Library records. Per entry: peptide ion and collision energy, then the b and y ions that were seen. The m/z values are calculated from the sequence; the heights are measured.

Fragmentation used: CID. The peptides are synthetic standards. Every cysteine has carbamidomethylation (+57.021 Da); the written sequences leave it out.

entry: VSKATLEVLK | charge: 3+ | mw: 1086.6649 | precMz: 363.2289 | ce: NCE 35
| m/z (Th) | INTENSITY | ion |
| :-: | :-: | :-: |
| 130.602 | 2 | y2^2 |
| 147.113 | 5 | y1 |
| 187.108 | 2 | b2 |
| 244.147 | 2 | b5^2 |
| 260.197 | 3 | y2 |
| 300.689 | 3 | b6^2 |
| 301.200 | 3 | y5^2 |
| 351.723 | 2 | y6^2 |
| 414.745 | 1 | b8^2 |
| 451.289 | 20 | y8^2 |
| 487.287 | 3 | b5 |
| 488.308 | 14 | y4 |
| 494.806 | 100 | y9^2 |
| 600.372 | 2 | b6 |
| 601.392 | 2 | y5 |
| 773.477 | 2 | y7 |

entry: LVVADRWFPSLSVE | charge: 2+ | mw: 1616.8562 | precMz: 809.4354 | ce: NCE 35
| m/z (Th) | INTENSITY | ion |
| :-: | :-: | :-: |
| 247.129 | 2 | y2 |
| 334.161 | 7 | y3 |
| 383.265 | 3 | b4 |
| 447.245 | 2 | y4 |
| 534.277 | 1 | y5 |
| 586.317 | 1 | b10^2 |
| 631.330 | 86 | y6 |
| 642.859 | 4 | b11^2 |
| 653.825 | 2 | y11^2 |
| 654.393 | 4 | b6 |
| 686.375 | 11 | b12^2 |
| 703.359 | 5 | y12^2 |
| 735.909 | 22 | b13^2 |
| 752.893 | 3 | y13^2 |
| 778.398 | 13 | y7 |
| 840.473 | 10 | b7 |
| 964.477 | 3 | y8 |
| 987.541 | 100 | b8 |
| 1084.594 | 3 | b9 |
| 1120.579 | 1 | y9 |
| 1171.626 | 4 | b10 |
| 1235.605 | 1 | y10 |
| 1284.710 | 27 | b11 |
| 1306.643 | 2 | y11 |
| 1371.742 | 6 | b12 |

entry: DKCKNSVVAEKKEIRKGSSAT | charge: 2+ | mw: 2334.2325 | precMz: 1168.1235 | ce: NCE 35
| m/z (Th) | INTENSITY | ion |
| :-: | :-: | :-: |
| 404.160 | 2 | b3 |
| 532.255 | 6 | b4 |
| 550.283 | 4 | y6 |
| 706.384 | 9 | y7 |
| 815.435 | 1 | b14^2 |
| 819.468 | 19 | y8 |
| 832.398 | 9 | b7 |
| 893.486 | 2 | b15^2 |
| 902.500 | 3 | y17^2 |
| 931.467 | 13 | b8 |
| 948.511 | 36 | y9 |
| 957.533 | 20 | b16^2 |
| 966.547 | 2 | y18^2 |
| 986.044 | 6 | b17^2 |
| 1002.504 | 4 | b9 |
| 1029.560 | 2 | b18^2 |
| 1046.563 | 10 | y19^2 |
| 1073.076 | 3 | b19^2 |
| 1076.606 | 23 | y10 |
| 1108.594 | 16 | b20^2 |
| 1110.610 | 100 | y20^2 |
| 1131.546 | 15 | b10 |
| 1204.701 | 19 | y11 |
| 1259.641 | 14 | b11 |
| 1333.743 | 15 | y12 |
| 1387.736 | 7 | b12 |
| 1404.781 | 31 | y13 |
| 1503.849 | 21 | y14 |
| 1516.779 | 12 | b13 |
| 1602.917 | 5 | y15 |
| 1629.863 | 3 | b14 |
| 1689.949 | 10 | y16 |
| 1785.964 | 5 | b15 |
| 1803.992 | 6 | y17 |
| 1932.087 | 6 | y18 |